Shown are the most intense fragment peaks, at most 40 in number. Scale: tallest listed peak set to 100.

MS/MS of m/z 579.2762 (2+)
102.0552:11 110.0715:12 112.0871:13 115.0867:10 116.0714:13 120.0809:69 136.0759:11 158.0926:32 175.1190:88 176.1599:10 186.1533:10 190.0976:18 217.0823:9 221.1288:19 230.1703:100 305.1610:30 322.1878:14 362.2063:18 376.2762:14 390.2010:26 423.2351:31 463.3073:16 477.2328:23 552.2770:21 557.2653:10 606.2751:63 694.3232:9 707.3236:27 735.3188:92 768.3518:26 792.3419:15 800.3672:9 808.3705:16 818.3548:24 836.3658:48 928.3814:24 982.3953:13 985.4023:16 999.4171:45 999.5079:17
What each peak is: y1 +R 175.1190; y2 +F 322.1878; y3 +T 423.2351; y4 +E 552.2770; y6 +SE 768.3518; b1 +[TMT6plex]-C[Carbamidomethyl] 390.2010; b2 +S 477.2328; b3 +E 606.2751; b4 +E 735.3188; b5 +T 836.3658; y1-NH3 158.0926; y2-NH3 305.1610; b5-H2O 818.3548; a1 362.2063; a4 707.3236; a5 808.3705; internal SE 217.0823; Imm-E 102.0552; Imm-R-NH3 112.0871; Imm-F 120.0809; whole tag 230.1703
Candidate sequences:
1) [TMT6plex]-C[Carbamidomethyl]SEETFR	near certain, 99%
Elemental formula: C45[13C]4H77N12[15N]O17S
Mass error: -0.6 ppm
Matched intensity: 73%
Bonds covered: 6 of 6
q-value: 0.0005
Protein match: Elongator complex protein 3 (ELP3, Q9H9T3)
Position in protein: 456-462
Protein's organism: Homo sapiens
Order taken from the database: none

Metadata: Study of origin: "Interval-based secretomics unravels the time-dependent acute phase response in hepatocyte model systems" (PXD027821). Material from Homo sapiens was analysed. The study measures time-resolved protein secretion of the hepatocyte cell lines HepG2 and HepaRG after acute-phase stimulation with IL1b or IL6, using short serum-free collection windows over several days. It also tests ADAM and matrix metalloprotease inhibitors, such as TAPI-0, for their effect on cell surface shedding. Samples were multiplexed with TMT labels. Conditions of this sample: material: secretome (cell culture supernatant). The protease used was trypsin. Note that the instrument was Q Exactive.